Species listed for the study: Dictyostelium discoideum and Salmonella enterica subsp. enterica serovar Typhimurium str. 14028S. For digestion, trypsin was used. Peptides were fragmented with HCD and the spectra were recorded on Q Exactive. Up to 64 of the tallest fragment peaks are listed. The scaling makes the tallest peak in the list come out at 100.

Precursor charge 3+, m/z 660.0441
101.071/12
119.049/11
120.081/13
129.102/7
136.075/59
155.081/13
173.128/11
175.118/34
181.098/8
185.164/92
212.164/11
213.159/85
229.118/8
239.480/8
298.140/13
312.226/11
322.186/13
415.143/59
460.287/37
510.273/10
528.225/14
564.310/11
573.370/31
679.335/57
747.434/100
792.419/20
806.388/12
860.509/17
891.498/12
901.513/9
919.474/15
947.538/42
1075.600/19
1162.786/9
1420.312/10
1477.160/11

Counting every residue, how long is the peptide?
Number of residues: 18.

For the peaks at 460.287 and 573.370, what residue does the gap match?
A difference of 113.083 is observed; it matches leucine or isoleucine (L/I), residue mass 113.084.

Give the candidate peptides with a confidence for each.
LVVIDSLYQSLSSLSVVR
Probability correct: 99%

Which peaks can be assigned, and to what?
- imm(Q), 101.07
- imm(Y), 136.08
- y1, 175.12
- a2, 185.16
- b2, 213.16
- internal-ID, 229.12
- b3, 312.23
- y4, 460.29
- y5, 573.37
- y7, 747.43
- y8, 860.51
- y9, 947.54
- y10, 1075.60

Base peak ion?
The peak at m/z 747.434 is the ion y7, which here means the last 7 residues (SSLSVVR), charge 1+.

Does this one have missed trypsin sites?
It has none.

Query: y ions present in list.
y1, y4, y5, y7, y8, y9 and y10.

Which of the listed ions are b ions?
b2 and b3.